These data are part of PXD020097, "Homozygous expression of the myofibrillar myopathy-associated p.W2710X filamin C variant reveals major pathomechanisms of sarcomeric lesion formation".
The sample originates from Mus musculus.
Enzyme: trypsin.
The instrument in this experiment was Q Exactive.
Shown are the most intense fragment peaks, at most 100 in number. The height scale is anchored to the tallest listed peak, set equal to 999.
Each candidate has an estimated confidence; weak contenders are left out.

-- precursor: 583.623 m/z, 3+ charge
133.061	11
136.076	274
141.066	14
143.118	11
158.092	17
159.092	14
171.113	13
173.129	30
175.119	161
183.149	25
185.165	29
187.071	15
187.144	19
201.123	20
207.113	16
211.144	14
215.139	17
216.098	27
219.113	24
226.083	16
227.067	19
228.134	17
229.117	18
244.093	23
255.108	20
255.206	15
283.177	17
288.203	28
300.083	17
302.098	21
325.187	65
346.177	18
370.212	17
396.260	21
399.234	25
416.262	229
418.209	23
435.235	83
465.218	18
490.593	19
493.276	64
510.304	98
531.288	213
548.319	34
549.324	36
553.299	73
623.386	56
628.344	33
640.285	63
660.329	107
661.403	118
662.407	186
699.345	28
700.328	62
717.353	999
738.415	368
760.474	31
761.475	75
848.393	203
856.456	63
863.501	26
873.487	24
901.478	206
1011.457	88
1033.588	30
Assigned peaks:
175.119,y1
288.203,y2
416.262,y3
531.288,y4
660.329,y5
717.353,y6
848.393,y7
1011.457,y8
283.177,b2
396.260,b3
510.304,b4
623.386,b5
738.415,b6
901.478,b7
158.092,y1-NH3
399.234,y3-NH3
699.345,y6-H2O
700.328,y6-NH3
493.276,b4-NH3
873.487,a7
183.149,internal PL-CO
187.071,internal GE
201.123,internal ID-CO
211.144,internal PL
216.098,internal DQ-CO
228.134,internal LN
229.117,internal ID
244.093,internal DQ
302.098,internal GED
325.187,internal PLN
553.299,internal PLNID
136.076,Y immonium
Sequences that fit:
#1 (cam)-KPLNIDYMGEDQLR, probability 70%